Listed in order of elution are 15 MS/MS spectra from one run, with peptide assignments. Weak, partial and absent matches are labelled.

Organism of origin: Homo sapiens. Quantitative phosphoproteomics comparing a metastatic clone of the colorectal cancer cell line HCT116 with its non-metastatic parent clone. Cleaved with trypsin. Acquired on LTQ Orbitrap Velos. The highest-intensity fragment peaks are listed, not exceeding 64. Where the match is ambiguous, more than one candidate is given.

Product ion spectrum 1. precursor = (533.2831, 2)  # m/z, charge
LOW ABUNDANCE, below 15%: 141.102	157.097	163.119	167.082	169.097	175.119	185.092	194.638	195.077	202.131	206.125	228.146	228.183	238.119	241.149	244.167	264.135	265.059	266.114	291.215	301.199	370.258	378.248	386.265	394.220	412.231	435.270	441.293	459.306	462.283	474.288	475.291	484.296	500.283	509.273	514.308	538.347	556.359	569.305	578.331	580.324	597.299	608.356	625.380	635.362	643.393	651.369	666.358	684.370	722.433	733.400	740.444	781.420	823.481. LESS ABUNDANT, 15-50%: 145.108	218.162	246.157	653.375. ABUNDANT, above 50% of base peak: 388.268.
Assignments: int(PA-28) 141.102, intact tag 145.108, int(PA) 169.097, a1 218.162, b1 246.157, int(PS(ph)) 265.059, y1 291.215, y2-18 370.258, y2 388.268, b3-98 412.231, y3-18 441.293, y3 459.306, parent-98^2 484.296, y4-18 538.347, y4 556.359, b5-98 580.324, y5-98 625.380, y6-98 722.433
Peptide candidates: {"(itraq4)-TPS(ph)PAPK(itraq4)": "likely, 75%", "(itraq4)-T(ph)PSPAPK(itraq4)": "unlikely, 20%"}
Same sequence; the site is what is uncertain.

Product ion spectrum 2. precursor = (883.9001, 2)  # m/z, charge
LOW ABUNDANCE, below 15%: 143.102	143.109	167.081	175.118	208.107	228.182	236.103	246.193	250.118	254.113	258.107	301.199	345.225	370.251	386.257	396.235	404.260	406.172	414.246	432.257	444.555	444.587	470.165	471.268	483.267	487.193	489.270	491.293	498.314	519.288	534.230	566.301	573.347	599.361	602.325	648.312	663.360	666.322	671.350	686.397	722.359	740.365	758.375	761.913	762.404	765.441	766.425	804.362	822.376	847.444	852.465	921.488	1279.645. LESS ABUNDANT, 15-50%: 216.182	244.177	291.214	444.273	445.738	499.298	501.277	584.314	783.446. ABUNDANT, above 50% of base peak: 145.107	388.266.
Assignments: intact tag 145.107, a1 216.182, b1 244.177, y1 291.214, b2 345.225, y2 388.266, a3 404.260, b3-18 414.246, b3 432.257, a4 491.293, y3-18 498.314, y3-17 499.298, b4-18 501.277, b4 519.288, y4-64 599.361, b5-64 602.325, b5-18 648.312, y4 663.360, b5 666.322, y5-64 686.397, y6-64 783.446, b7-98 822.376, y6 847.444
Peptide candidates: {"(itraq4)-VTSSM(ox)SS(ph)PSM(ox)QPK(itraq4)": "likely, 80%", "(itraq4)-VTSSM(ox)S(ph)SPSM(ox)QPK(itraq4)": "unlikely, 15%"}
Same sequence; the site is what is uncertain.

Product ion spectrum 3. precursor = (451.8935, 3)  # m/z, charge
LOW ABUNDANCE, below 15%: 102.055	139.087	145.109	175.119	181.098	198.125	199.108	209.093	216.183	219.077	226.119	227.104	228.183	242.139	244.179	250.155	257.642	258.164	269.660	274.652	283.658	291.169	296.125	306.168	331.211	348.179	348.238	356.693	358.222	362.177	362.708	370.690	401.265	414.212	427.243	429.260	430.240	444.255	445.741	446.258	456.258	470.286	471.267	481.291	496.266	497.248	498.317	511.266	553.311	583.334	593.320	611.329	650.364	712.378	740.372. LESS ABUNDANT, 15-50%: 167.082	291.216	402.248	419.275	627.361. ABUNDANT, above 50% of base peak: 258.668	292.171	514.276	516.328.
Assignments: immonium E 102.055, intact tag 145.109, int(PQ-28) 198.125, int(PE-28) 199.108, int(PE-18) 209.093, a1 216.183, int(PQ) 226.119, int(PE) 227.104, b1 244.179, y3-17^2 250.155, y3^2 258.668, y1 291.216, b2 331.211, y5-18^2 362.708, y2-18 401.265, y2-17 402.248, y2 419.275, b3-18 427.243, y3-18 498.317, b4-98 514.276, y3 516.328, b5-98 611.329, y4-18 627.361, b6-98 740.372
Peptide candidates: {"(itraq4)-VSNS(ph)PEPQK(itraq4)": "confident, 98%"}
Elemental formula: C49[13C]6H93N14[15N]2O21P | Theoretical neutral mass: 1352.6581 Da | Precursor mass error: +0.4 ppm | Matched intensity: 66% | Order not shown by the fragments: N3-E6

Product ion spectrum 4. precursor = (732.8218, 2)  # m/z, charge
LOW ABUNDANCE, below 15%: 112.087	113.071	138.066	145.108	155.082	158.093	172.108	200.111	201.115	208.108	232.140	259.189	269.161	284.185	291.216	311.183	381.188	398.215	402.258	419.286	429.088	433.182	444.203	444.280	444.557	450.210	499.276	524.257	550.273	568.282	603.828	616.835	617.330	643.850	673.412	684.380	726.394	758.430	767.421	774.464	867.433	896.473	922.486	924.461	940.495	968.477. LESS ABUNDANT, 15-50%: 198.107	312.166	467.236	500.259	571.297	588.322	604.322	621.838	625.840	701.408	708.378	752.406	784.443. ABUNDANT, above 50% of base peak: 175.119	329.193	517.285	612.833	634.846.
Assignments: immonium R-17 112.087, intact tag 145.108, y1-17 158.093, y1 175.119, y2 232.140, y3-18 311.183, y3-17 312.166, y3 329.193, y4-98 398.215, b2 402.258, b3-18 499.276, b3-17 500.259, b3 517.285, b4-17 571.297, b4 588.322, a5 673.412, b5-17 684.380, b5 701.408, b6-18 784.443
Peptide candidates: {"(itraq4)-RTDALTS(ph)S(ph)PGR": "possible, 50%", "(itraq4)-RTDALT(ph)SS(ph)PGR": "possible, 45%"}
Same sequence; the site is what is uncertain.

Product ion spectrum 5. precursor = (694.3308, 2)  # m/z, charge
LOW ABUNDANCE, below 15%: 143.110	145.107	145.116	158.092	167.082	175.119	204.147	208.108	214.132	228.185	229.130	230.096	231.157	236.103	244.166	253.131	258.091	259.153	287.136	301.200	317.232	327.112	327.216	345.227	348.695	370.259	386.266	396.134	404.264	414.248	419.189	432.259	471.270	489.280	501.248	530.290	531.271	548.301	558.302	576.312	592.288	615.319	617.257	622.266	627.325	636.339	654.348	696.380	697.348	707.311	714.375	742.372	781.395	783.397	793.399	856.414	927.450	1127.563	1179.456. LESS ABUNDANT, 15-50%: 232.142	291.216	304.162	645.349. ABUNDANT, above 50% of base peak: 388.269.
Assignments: a1 204.147, int(PC(cam)-28) 230.096, b1 232.142, int(PC(cam)) 258.091, y1 291.216, a2 317.232, b2-18 327.216, b2 345.227, y2-18 370.259, y2 388.269, a3 404.264, b3-18 414.248, b3 432.259, b4-18 471.270, b4 489.280, y3-18 530.290, y3-17 531.271, y3 548.301, b5-18 558.302, b5 576.312, y4 645.349, y5-98 714.375
Peptide candidates: {"(itraq4)-SLSGSS(ph)PC(cam)PK(itraq4)": "confident, 98%"}
Elemental formula: C49[13C]6H95N14[15N]2O21PS | Theoretical neutral mass: 1386.6458 Da | Precursor mass error: +0.9 ppm | Matched intensity: 64% | Order not shown by the fragments: none

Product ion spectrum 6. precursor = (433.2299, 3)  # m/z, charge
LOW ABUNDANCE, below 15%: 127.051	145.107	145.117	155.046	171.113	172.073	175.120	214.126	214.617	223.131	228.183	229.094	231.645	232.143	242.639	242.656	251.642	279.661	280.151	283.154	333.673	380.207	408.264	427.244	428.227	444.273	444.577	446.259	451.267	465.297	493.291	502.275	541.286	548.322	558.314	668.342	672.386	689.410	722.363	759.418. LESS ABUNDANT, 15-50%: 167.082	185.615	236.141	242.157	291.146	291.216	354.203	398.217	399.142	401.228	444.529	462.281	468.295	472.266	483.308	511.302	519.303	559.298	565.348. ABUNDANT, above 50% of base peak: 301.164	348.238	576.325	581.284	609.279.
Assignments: int(LG) 171.113, int(GN) 172.073, y3-17^2 223.131, int(GGN) 229.094, y3^2 231.645, b1 232.143, y4-17^2 251.642, y5-17^2 280.151, y1 291.216, b2-98 301.164, y2 348.238, b3-98 398.217, b2 399.142, y3-18 444.273, y3 462.281, y4-17 502.275, b4-98 511.302, y4 519.303, y5-17 559.298, y5 576.325, a4 581.284, b4 609.279, y6-17 672.386, y6 689.410, b5 722.363
Peptide candidates: {"(itraq4)-SS(ph)PLLGGNGK(itraq4)": "confident, 98%"}
Elemental formula: C47[13C]6H93N14[15N]2O19P | Theoretical neutral mass: 1296.6683 Da | Precursor mass error: -0.3 ppm | Matched intensity: 61% | Order not shown by the fragments: P3-L4

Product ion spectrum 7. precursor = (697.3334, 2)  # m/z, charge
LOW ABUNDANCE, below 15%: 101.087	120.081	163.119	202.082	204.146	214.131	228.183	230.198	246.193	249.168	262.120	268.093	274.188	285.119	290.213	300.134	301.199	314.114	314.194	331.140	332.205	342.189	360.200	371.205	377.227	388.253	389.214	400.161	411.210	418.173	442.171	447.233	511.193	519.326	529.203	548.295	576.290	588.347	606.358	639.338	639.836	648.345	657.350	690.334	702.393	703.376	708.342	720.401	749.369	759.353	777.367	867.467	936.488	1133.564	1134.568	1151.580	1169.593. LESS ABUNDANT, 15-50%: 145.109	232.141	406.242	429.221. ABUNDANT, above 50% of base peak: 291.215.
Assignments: immonium F 120.081, intact tag 145.109, int(NS) 202.082, a1 204.146, b1 232.141, int(FN) 262.120, y1-17 274.188, y1 291.215, a2 332.205, b2-18 342.189, b2 360.200, y2-17 389.214, y2 406.242, b3-98 429.221, y3 519.326, b4-98 576.290, y4-18 588.347, y4 606.358, parent-98^2 648.345, b5-98 690.334, y5-18 702.393, y5-17 703.376, y5 720.401, b6-98 777.367, y6 867.467, y7-98 936.488
Peptide candidates: {"(itraq4)-SQS(ph)FNSIDK(itraq4)": "confident, 99%"}
Elemental formula: C51[13C]6H93N14[15N]2O22P | Theoretical neutral mass: 1392.6530 Da | Precursor mass error: -0.5 ppm | Matched intensity: 76% | Order not shown by the fragments: none

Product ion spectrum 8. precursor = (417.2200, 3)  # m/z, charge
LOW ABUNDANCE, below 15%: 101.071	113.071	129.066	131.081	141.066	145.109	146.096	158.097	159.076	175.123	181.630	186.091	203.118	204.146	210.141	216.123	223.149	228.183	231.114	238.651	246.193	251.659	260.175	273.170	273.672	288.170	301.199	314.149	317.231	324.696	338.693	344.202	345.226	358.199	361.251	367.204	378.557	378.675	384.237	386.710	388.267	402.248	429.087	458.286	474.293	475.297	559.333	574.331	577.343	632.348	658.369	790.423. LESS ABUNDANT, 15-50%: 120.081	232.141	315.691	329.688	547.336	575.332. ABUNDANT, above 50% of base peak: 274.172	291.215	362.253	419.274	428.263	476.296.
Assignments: int(GA-28) 101.071, immonium F 120.081, int(GA) 129.066, int(TG-28) 131.081, int(TG-18) 141.066, intact tag 145.109, int(TG) 159.076, y2^2 181.630, a1 204.146, y3^2 210.141, b1 232.141, y4^2 238.651, y1 291.215, a2 317.231, b2 345.226, y2 362.253, y3-17 402.248, y3 419.274, b3-98 428.263, y4-18 458.286, y4 476.296, y5-18 559.333, b4-98 575.332, y5 577.343, b7-98 790.423
Peptide candidates: {"(itraq4)-SLT(ph)FTGGAK(itraq4)": "confident, 99%"}
Elemental formula: C47[13C]6H89N12[15N]2O18P | Theoretical neutral mass: 1248.6359 Da | Precursor mass error: +1.8 ppm | Matched intensity: 61% | Order not shown by the fragments: T3-F4

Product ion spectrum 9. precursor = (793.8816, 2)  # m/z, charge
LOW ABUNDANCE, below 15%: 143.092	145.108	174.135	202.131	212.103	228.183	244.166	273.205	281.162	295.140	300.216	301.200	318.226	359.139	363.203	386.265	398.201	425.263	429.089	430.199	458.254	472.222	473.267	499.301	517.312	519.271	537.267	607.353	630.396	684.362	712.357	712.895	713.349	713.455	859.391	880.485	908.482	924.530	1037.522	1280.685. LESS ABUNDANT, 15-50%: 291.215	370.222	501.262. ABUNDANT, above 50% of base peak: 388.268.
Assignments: a1 174.135, b1 202.131, int(PN) 212.103, a2 273.205, y1 291.215, b2 301.200, int(PNM(ox)) 359.139, b3-98 370.222, y2 388.268, int(PNM(ox)L) 472.222, y3-18 499.301, b4-98 501.262, y3 517.312, y4 630.396, b6-98 712.357, b7-98 859.391, y7-64 924.530
Peptide candidates: {"(itraq4)-GVS(ph)MPNM(ox)LEPK(itraq4)": "confident, 99%"}
Elemental formula: C59[13C]6H112N15[15N]2O22PS2 | Theoretical neutral mass: 1585.7489 Da | Precursor mass error: -0.2 ppm | Matched intensity: 78% | Order not shown by the fragments: S3-M7

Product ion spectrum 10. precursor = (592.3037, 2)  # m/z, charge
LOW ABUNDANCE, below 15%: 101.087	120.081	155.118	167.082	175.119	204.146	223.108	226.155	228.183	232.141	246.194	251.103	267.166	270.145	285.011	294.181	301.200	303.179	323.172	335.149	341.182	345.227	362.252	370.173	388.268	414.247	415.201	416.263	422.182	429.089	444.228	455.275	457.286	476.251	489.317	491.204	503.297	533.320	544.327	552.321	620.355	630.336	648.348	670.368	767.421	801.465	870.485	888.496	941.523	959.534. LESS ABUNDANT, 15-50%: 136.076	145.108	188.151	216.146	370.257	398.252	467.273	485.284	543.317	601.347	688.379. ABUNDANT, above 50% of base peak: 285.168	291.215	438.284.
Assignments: immonium F 120.081, immonium Y 136.076, intact tag 145.108, a1 188.151, b1 216.146, int(SY-28) 223.108, int(SY) 251.103, b2-98 285.168, y1 291.215, b3-98 398.252, y2 438.284, b4-98 485.284, parent-98^2 543.317, y3 601.347, b5-98 648.348, y4-18 670.368, y4 688.379, y5 801.465, y6-98 870.485
Peptide candidates: {"(itraq4)-AS(ph)ISYFK(itraq4)": "probable, 95%"}
Elemental formula: C47[13C]6H83N10[15N]2O16P | Theoretical neutral mass: 1182.5930 Da | Precursor mass error: -0.1 ppm | Matched intensity: 68% | Order not shown by the fragments: none

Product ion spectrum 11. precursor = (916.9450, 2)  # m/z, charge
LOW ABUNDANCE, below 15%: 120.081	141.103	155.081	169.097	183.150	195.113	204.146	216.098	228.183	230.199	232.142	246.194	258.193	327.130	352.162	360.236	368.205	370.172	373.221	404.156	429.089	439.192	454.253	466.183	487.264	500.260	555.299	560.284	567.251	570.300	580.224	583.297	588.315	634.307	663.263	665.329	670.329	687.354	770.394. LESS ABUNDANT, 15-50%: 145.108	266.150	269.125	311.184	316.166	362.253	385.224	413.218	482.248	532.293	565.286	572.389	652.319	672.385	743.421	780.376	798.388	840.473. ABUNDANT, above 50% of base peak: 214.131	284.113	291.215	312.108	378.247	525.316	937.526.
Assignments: immonium F 120.081, int(PA-28) 141.103, intact tag 145.108, int(PG) 155.081, int(PA) 169.097, int(PP) 195.113, int(NT) 216.098, int(PPA) 266.150, int(PGN) 269.125, a1 284.113, y1 291.215, b2-98 311.184, b1 312.108, int(PAF) 316.166, y2-18 360.236, b3-98 368.205, int(PGNT) 370.172, y2 378.247, int(PPAF) 413.218, b3 466.183, b4-98 482.248, y3 525.316, int(PPAFF) 560.284, b4 580.224, b5-98 583.297, b5-18 663.263, b6-98 670.329, y4 672.385, y5 743.421, b7-98 798.388, y6 840.473, y7 937.526
Peptide candidates: {"(itraq4)-S(ph)PGNTSQPPAFFSK(itraq4)": "confident, 99%"}
Elemental formula: C74[13C]6H122N19[15N]2O26P | Theoretical neutral mass: 1831.8750 Da | Precursor mass error: +0.3 ppm | Matched intensity: 66% | Order not shown by the fragments: P2-G3, T5-Q7

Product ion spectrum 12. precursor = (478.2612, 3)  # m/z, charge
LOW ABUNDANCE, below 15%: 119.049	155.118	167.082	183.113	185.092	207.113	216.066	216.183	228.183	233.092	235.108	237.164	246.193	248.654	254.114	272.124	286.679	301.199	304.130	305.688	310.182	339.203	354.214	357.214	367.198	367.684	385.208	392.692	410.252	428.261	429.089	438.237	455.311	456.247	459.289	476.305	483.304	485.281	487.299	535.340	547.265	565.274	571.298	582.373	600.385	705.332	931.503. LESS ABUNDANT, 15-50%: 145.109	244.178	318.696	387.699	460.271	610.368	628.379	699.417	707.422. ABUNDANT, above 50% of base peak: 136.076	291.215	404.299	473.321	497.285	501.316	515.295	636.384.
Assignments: immonium Y 136.076, intact tag 145.109, int(PS-18) 167.082, int(PS) 185.092, int(AY-28) 207.113, a1 216.183, int(AY) 235.108, y3-98^2 237.164, b1 244.178, int(PSS-18) 254.114, int(PSS) 272.124, y1 291.215, y4-98^2 318.696, y5-98^2 354.214, y4^2 367.684, int(PSSL) 385.208, y2 404.299, b3-18 410.252, b3 428.261, int(PSSLA) 456.247, y3-98 473.321, a4 487.299, b4-18 497.285, b4 515.295, y3 571.298, a5 600.385, b5-18 610.368, b5 628.379, y4-98 636.384, b6 699.417, y5-98 707.422, b8-98 931.503
Peptide candidates: {"(itraq4)-VPSSLAYS(ph)LK(itraq4)": "confident, 99%"}
Elemental formula: C57[13C]6H106N13[15N]2O20P | Theoretical neutral mass: 1431.7618 Da | Precursor mass error: -0.0 ppm | Matched intensity: 77% | Order not shown by the fragments: P2-S3

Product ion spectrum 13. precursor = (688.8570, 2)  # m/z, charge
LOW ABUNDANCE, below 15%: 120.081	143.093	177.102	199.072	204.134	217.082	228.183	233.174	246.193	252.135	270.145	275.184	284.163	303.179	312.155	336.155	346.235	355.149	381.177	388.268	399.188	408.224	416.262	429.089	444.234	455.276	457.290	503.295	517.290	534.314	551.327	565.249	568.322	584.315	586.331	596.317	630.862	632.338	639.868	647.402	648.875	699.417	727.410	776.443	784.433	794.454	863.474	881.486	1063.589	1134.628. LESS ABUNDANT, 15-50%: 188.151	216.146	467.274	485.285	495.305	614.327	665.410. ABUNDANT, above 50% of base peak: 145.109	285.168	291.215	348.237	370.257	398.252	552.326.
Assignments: immonium F 120.081, intact tag 145.109, a1 188.151, int(SE-18) 199.072, b1 216.146, int(SE) 217.082, b2-98 285.168, y1 291.215, y2 348.237, a2 355.149, b3-98 398.252, b4-98 485.285, y3 495.305, y4-18 534.314, y4 552.326, b4-18 565.249, b5-98 614.327, parent-98^2 639.868, y5 665.410, b6-98 727.410, y6-18 776.443, b7-98 784.433, y6 794.454, y7-18 863.474, y7 881.486, y9-98 1063.589
Peptide candidates: {"(itraq4)-AS(ph)LSEIGFGK(itraq4)": "probable, 95%"}
Elemental formula: C53[13C]6H98N13[15N]2O20P | Theoretical neutral mass: 1375.6992 Da | Precursor mass error: +0.2 ppm | Matched intensity: 74% | Order not shown by the fragments: S2-L3

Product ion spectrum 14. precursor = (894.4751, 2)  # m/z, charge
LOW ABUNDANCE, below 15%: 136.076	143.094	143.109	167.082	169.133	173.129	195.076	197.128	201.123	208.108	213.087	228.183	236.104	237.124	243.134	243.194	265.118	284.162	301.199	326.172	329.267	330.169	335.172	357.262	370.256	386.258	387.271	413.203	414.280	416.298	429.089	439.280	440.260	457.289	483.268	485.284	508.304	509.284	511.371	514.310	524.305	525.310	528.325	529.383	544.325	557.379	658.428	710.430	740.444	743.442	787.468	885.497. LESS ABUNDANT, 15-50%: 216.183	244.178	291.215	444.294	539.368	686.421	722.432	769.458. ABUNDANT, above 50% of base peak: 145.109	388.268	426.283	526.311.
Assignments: immonium Y 136.076, intact tag 145.109, int(PV-28) 169.133, int(LS-28) 173.129, int(PV) 197.128, int(LS) 201.123, a1 216.183, int(TY-28) 237.124, int(LE) 243.134, b1 244.178, int(TY) 265.118, int(PVS) 284.162, y1 291.215, a2 329.267, int(SLE) 330.169, b2 357.262, y2-18 370.256, y2 388.268, a3 416.298, b3-18 426.283, b3 444.294, y3-98 457.289, a4 529.383, b4-18 539.368, y4-98 544.325, b4 557.379, a5 658.428, b5 686.421, y6-98 740.444, b6-18 769.458, b6 787.468
Peptide candidates: {"(itraq4)-VLSLETYPVSS(ph)PK(itraq4)": "probable, 95%"}
Elemental formula: C73[13C]6H131N16[15N]2O26P | Theoretical neutral mass: 1786.9362 Da | Precursor mass error: -0.3 ppm | Matched intensity: 68% | Order not shown by the fragments: Y7-S11

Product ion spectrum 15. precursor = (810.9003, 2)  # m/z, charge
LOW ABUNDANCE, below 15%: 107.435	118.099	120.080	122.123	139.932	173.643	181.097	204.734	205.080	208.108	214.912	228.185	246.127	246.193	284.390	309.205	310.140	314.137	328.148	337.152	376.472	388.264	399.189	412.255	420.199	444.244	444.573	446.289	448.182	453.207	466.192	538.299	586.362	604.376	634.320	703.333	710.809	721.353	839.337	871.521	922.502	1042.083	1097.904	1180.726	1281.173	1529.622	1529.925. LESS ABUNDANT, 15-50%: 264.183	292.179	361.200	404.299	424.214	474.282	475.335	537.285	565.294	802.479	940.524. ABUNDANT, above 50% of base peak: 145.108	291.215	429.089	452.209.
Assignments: immonium F 120.080, intact tag 145.108, a1 264.183, y1 291.215, b1 292.179, int(PTE-18) 310.140, int(PTE) 328.148, int(PTEA) 399.189, y2 404.299, a2 424.214, b2 452.209, y3 475.335, b3 565.294, y4 604.376, b4-18 634.320, b5-98 721.353, y6 802.479
Peptide candidates: {"(itraq4)-FC(cam)LSS(ph)PTEALK(itraq4)": "possible, 55%", "(itraq4)-FC(cam)LS(ph)SPTEALK(itraq4)": "possible, 40%"}
Same sequence; the site is what is uncertain.